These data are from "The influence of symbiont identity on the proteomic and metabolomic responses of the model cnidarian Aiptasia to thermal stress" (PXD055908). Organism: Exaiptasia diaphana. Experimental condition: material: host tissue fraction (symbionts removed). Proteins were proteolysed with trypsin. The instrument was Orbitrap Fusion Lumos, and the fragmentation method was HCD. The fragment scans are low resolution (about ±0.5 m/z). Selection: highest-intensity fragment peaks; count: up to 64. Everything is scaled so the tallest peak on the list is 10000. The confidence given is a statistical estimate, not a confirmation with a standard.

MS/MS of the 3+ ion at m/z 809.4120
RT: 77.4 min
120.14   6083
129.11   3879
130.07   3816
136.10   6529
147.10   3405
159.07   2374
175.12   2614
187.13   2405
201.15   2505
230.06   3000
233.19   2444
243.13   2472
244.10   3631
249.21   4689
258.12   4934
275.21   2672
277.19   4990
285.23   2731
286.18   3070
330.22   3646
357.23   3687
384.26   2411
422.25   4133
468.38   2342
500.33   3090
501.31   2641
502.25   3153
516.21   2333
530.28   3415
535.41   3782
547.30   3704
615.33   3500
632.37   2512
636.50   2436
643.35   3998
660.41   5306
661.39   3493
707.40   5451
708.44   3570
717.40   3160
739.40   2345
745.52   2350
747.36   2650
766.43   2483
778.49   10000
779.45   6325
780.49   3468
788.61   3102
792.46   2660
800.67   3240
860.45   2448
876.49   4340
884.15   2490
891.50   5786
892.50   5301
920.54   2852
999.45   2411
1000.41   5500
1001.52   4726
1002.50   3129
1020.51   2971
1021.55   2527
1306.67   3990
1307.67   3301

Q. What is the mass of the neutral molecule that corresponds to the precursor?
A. Result 2425.214 Da; calc: (m/z − 1.00728) × 3.

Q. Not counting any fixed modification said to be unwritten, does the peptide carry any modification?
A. Yes, this peptide carries carbamidomethylation on D17.

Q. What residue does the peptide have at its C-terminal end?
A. It is lysine (K).

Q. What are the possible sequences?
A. IYVGNLPYSIGNDELAD[+57.0215]LFQK
Confidence: 0.90

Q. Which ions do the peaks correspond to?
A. 778.49 [y6] | 136.10 [imm Y] | 779.45 [y6 iso1] | 120.14 [imm F] | 891.50 [y7] | 707.40 [y5] | 660.41 [b6] | 277.19 [b2] | 249.21 [a2] | 422.25 [y3] | 643.35 [b6-NH3] | 1306.67 [y11] | 129.11 [y1-H2O] | 535.41 [y4] | 547.30 [b5] | 530.28 [b5-NH3] | 147.10 [y1] | 1307.67 [y11 iso1] | 1020.51 [y8] | 920.54 [b8] | 275.21 [y2] | 632.37 [a6] | 884.15 [y15²⁺] | 860.45 [b16²⁺] | 739.40 [b7-H2O]

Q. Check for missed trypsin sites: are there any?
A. No site was missed.